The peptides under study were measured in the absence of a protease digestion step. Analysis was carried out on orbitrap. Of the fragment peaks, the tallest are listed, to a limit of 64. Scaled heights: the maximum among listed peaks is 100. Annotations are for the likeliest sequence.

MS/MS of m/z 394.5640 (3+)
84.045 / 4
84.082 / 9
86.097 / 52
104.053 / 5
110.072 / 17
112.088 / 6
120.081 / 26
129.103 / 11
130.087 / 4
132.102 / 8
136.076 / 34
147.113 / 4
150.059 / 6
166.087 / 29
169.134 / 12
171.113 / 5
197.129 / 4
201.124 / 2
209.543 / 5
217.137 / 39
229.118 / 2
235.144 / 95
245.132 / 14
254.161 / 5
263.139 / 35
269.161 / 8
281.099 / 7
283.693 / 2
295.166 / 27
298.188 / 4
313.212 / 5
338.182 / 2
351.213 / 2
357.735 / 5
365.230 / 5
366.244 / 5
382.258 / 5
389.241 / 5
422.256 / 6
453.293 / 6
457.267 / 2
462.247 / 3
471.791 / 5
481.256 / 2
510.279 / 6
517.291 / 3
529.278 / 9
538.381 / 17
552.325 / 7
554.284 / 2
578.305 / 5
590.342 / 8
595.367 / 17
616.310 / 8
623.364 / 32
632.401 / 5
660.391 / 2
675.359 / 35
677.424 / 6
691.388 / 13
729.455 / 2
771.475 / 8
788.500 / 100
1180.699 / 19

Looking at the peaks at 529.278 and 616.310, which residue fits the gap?
The step is 87.032; serine (S) has residue mass 87.032 and matches it.

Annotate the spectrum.
* 132.102 = y1
* 269.161 = y2
* 529.278 = y4
* 616.310 = y5
* 254.161 = b2
* 382.258 = b3
* 453.293 = b4
* 283.693 = b5++
* 457.267 = b8++
* 365.230 = b3-NH3
* 84.082 = K-NH3 immonium
* 86.097 = L/I immonium
* 110.072 = H immonium
* 112.088 = R-NH3 immonium
* 136.076 = Y immonium

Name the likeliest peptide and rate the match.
{"RPKAISPYHL": "99%"}